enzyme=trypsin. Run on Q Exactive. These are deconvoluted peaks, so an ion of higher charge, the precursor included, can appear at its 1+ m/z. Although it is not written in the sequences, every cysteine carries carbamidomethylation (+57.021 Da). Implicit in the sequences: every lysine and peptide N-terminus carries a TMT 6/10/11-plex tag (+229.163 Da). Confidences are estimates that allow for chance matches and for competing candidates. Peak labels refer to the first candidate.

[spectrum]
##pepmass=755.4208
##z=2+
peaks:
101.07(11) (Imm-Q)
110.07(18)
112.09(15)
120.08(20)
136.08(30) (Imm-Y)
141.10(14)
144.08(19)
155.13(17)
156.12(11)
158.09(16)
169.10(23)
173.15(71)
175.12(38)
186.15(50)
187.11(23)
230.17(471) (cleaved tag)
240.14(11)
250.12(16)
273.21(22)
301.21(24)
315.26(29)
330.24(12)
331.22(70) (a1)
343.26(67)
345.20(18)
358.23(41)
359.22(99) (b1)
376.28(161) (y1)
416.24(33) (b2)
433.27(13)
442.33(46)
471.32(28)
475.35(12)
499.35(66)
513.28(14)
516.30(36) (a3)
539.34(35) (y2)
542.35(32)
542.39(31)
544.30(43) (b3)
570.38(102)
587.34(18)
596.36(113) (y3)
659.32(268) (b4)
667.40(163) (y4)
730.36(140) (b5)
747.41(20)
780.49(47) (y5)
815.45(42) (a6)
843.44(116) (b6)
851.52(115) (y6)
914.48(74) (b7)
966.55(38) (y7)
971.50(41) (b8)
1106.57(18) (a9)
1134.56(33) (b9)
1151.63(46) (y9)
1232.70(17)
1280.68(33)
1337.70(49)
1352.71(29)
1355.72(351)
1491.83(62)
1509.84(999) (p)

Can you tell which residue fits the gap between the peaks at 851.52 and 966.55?
Subtraction gives 115.03, which matches the residue mass of aspartate (D) (115.03).

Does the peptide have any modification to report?
Nope.

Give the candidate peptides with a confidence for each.
EGQDAIAGYK
Posterior probability: 99%